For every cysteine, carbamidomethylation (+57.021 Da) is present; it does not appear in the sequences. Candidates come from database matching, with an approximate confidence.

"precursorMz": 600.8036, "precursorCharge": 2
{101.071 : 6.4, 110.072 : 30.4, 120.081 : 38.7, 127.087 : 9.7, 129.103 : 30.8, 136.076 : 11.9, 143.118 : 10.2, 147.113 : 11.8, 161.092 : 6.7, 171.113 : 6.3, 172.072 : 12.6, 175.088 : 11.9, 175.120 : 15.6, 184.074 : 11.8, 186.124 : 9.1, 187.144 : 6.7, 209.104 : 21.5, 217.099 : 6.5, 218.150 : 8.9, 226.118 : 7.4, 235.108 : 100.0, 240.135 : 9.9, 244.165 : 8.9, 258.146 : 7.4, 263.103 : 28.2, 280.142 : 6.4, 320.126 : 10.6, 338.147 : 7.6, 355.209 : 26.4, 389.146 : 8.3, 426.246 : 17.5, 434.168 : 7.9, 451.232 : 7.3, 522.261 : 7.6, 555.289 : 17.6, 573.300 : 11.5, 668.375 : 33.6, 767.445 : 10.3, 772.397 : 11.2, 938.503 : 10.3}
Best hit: DFGNVIEAHAK, 99%
Precursor mass error: -0.7 ppm
Intensity explained: 70%
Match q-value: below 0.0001
Protein match: Methionine aminopeptidase (NCU06923, Q7S3D0)
Residues: 258-268
Organism: Neurospora crassa
Order not fixed by the main ion series: D1-F2
Marked peaks: 235.108 a_2; 120.081 imm. F; 668.375 y_6; 129.103 y_1-H2O; 110.072 imm. H; 263.103 b_2; 355.209 y_3; 209.104 internal AH; 555.289 y_5; 426.246 y_4; 172.072 internal GN; 147.113 y_1; 320.126 b_3; 767.445 y_7; 938.503 y_9; 218.150 y_2; 434.168 b_4; 338.147 internal EAH; 451.232 internal IEAH; 280.142 internal AHA

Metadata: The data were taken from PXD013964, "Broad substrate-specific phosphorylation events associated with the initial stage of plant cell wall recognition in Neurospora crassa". The specimen is from Neurospora crassa. The sample: strain: FGSC 2489; genotype: wild type; medium: Vogel's salts, pre-grown on 2% sucrose; treatment: D-xylose; dose: 2 mM; time: 2 minute. Proteins were cut into peptides with trypsin. For these measurements the instrument was Q Exactive.